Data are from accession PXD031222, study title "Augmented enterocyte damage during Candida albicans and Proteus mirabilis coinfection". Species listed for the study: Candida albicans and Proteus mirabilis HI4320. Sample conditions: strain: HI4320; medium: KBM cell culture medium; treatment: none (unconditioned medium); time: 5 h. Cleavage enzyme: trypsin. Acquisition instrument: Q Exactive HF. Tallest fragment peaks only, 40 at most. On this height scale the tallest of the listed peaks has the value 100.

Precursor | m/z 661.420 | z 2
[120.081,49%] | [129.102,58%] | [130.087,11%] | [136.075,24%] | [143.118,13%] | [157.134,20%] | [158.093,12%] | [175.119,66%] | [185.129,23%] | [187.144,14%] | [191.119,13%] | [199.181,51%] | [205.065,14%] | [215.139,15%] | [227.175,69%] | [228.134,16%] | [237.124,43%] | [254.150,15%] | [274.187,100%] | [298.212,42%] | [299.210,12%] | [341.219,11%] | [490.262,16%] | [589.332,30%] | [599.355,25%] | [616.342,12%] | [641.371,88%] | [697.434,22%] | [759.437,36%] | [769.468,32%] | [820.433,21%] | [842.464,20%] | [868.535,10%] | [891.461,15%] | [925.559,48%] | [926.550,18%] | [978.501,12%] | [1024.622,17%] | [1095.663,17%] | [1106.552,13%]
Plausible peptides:
1. LLAVGVKPAGLGAR: near certain
Chemical formula: C60H108N18O15; Share of listed intensity explained: 42%; Bond coverage: 7 of 13; Protein: Aminomethyltransferase (gcvT, B4F0N9); Location: 211-224; Species: Proteus mirabilis; Stretches of unproven order: P8-A13
Interpreted peaks: y1 175.12; y7 641.37; y8 769.47; y9 868.54; y10 925.56; y11 1024.62; y12 1095.66; b2 227.18; b3 298.21; y1-17 158.09; a2 199.18; AVG internal 228.13; LAVG internal 341.22